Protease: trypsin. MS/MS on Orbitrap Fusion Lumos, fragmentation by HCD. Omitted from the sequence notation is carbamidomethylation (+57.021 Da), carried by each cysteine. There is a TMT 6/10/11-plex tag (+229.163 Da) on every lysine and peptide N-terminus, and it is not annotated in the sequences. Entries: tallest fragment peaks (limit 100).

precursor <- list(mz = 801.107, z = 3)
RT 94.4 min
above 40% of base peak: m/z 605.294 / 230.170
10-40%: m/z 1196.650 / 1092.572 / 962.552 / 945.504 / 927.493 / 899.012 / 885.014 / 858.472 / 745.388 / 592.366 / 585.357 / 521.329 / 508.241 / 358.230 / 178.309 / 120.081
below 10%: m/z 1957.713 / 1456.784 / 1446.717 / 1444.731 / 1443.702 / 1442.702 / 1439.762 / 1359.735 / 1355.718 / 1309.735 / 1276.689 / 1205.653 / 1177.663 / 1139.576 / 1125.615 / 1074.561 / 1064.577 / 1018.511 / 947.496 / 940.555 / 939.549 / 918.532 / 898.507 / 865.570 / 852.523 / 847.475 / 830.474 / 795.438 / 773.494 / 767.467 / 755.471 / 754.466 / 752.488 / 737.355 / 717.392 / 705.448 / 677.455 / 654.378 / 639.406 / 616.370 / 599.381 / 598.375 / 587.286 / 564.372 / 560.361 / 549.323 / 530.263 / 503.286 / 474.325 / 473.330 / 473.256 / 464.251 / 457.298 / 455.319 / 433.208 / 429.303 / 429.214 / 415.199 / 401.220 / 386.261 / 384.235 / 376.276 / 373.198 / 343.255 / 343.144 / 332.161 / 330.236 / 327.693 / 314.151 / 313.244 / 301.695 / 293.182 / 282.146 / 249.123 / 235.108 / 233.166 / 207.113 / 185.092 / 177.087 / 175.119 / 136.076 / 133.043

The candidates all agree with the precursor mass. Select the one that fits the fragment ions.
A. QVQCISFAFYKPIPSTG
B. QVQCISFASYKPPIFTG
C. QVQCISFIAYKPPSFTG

Candidate C, QVQCISFIAYKPPSFTG. Matching the b and y ions to the spectrum gives 10 for A, 10 for B and 18 for C.

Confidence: confident
Identified fragments: 120.081 (immonium F); 133.043 (immonium C(cam)); 136.076 (immonium Y); 177.087 (y2); 185.092 (int(PS)); 207.113 (int(SF-CO)); 230.170 (cleaved tag); 235.108 (int(SF)); 249.123 (int(FT)); 282.146 (int(PPS)); 314.151 (int(PSF-H2O)); 330.236 (a1); 332.161 (int(PSF)); 358.230 (b1); 429.214 (int(PPSF)); 429.303 (a2); 433.208 (int(PSFT)); 455.319 (int(KP)); 457.298 (b2); 508.241 (y5); 521.329 (int(YK)); 530.263 (int(PPSFT)); 585.357 (b3); 587.286 (y6-H2O); 592.366 (int(AYK)); 605.294 (y6); 639.406 (int(KPPS)); 705.448 (int(IAYK)); 717.392 (a4); 745.388 (b4); 795.438 (p-NH3³⁺); 830.474 (a5); 858.472 (b5); 899.012 (b11²⁺); 927.493 (b6-H2O); 945.504 (b6); 962.552 (y7); 1064.577 (a7); 1074.561 (b7-H2O); 1092.572 (b7); 1125.615 (y8); 1177.663 (a8); 1196.650 (y9); 1205.653 (b8); 1276.689 (b9); 1309.735 (y10); 1439.762 (b10)